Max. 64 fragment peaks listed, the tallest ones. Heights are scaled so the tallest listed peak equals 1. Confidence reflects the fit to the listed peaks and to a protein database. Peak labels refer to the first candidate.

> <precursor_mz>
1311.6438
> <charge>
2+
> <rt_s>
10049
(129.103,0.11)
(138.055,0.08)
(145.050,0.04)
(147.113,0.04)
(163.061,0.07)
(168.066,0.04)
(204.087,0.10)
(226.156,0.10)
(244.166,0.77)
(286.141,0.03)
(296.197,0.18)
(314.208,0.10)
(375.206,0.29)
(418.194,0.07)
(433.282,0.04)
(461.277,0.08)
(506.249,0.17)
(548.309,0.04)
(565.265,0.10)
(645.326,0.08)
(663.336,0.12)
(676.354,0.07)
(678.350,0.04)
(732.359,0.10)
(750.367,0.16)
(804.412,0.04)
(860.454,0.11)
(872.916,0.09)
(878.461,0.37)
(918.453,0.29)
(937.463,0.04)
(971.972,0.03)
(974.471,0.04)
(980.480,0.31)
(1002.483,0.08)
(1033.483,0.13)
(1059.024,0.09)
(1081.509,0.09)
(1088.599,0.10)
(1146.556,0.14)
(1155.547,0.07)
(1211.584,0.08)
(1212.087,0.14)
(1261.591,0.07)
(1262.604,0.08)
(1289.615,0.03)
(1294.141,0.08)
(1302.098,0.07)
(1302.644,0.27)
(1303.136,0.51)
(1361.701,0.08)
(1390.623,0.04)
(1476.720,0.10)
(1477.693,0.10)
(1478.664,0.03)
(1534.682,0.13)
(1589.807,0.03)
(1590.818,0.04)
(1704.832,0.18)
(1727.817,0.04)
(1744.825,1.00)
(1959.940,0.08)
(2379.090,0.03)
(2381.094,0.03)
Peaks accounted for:
1744.83 → y16
244.17 → y2
1303.14 → parent-NH3++
878.46 → b8
980.48 → y18++
918.45 → y8
375.21 → y3
1302.64 → parent-H2O++
296.20 → b3-H2O
1704.83 → b16
506.25 → y4
750.37 → b7
1146.56 → y10
1212.09 → y22++ isotope
1534.68 → y14
1033.48 → y9
663.34 → b6
860.45 → b8-H2O
129.10 → y1-H2O
732.36 → b7-H2O
1476.72 → b14
226.16 → y2-H2O
1088.60 → b10
314.21 → b3
1059.02 → b20++
1081.51 → y20++
872.92 → y16++
461.28 → b4
1262.60 → y11 isotope
1959.94 → y18
645.33 → b6-H2O
1002.48 → b19++
1211.58 → y22++
1361.70 → b13
676.35 → y6
1261.59 → y11
418.19 → internal SDSK
1390.62 → y12
433.28 → a4
1590.82 → b15 isotope
804.41 → y7
548.31 → b5
147.11 → y1
971.97 → y18-NH3++
1589.81 → b15
Suggested sequence: VTLFSDSKPLGSEDIDNQGLMMPK, secure
Modified residues: none; Formula: C113H184N28O39S2; Calculated monoisotopic mass: 2621.2717 Da; Precursor error: +0.5 ppm; Matched intensity: 87%; Bonds covered: 20 of 23; Protein: Ribosome biogenesis protein BMS1 homolog (BMS1, Q14692); Protein positions: 392-415; Protein's organism: Homo sapiens; Observed mass: 2621.273 Da; Residues the ladder does not order: V1-T2, P9-L10, G11-S12

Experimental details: The specimen is from Homo sapiens. Experimental condition: material: cells; strain: 143B.TK- and its rho0 derivative (mixed); method: SILAC labelling, Q Exactive; silac mix: rho0 cells versus parental 143B.TK- cells. Digestion was done with trypsin. How were the ions fragmented? By HCD.